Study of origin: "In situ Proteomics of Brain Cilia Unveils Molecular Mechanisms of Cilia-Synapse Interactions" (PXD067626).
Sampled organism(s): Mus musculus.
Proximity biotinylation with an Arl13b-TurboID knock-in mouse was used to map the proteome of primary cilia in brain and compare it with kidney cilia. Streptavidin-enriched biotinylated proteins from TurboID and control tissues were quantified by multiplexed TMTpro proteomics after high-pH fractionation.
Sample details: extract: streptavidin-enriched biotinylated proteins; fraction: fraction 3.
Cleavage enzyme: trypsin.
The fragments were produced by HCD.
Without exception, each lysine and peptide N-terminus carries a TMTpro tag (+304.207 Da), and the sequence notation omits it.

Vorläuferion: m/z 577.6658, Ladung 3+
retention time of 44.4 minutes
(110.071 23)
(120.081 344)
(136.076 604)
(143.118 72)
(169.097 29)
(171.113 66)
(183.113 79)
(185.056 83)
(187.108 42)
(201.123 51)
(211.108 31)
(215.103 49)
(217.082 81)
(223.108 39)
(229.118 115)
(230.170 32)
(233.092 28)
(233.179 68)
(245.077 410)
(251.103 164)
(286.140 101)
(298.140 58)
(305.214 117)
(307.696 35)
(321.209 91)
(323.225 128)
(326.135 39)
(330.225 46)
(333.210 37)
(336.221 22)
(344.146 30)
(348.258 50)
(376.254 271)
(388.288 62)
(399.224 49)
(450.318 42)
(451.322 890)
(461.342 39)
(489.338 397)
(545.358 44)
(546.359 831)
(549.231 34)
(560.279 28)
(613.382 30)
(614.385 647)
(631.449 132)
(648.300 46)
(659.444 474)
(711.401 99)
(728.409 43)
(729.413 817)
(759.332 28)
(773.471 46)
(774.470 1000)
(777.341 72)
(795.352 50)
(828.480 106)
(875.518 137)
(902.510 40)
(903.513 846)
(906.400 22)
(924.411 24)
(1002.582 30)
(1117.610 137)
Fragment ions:
| m/z | ion |
|---|---|
| 136.076 | Y immonium |
| 143.118 | internal-LG-CO |
| 171.113 | internal-LG |
| 187.108 | internal-VD-CO |
| 201.123 | internal-LN(+0.98)-CO |
| 215.103 | internal-VD |
| 217.082 | internal-N(+0.98)E-CO |
| 229.118 | internal-LN(+0.98) |
| 245.077 | internal-N(+0.98)E |
| 286.140 | internal-GLN(+0.98) |
| 305.214 | whole tag |
| 307.696 | y2^2+ |
| 326.135 | internal-N(+0.98)EV-H2O |
| 344.146 | internal-N(+0.98)EV |
| 348.258 | a1 |
| 376.254 | b1 |
| 399.224 | internal-LGLN(+0.98) |
| 451.322 | y1 |
| 461.342 | a2 |
| 489.338 | b2 |
| 546.359 | b3 |
| 614.385 | y2 |
| 631.449 | a4 |
| 659.444 | b4 |
| 711.401 | y3-H2O |
| 729.413 | y3 |
| 774.470 | b5 |
| 828.480 | y4 |
| 875.518 | a6 |
| 903.513 | b6 |
| 1002.582 | b7 |
| 1117.610 | b8 |
Proposed peptides:
- ALGLN(+0.98)EVDYK (0.99)
Elemental formula: C66[13C]14H129N13[15N]4O24 | Monoisotopic mass: 1729.9747 Da | Cleavages seen: 9 of 9 | Source protein: Unconventional myosin-VI (Myo6, Q64331) | Residues: 741-750 | Species: Mus musculus | Observed mass: 1729.976 Da | Stretches of unproven order: none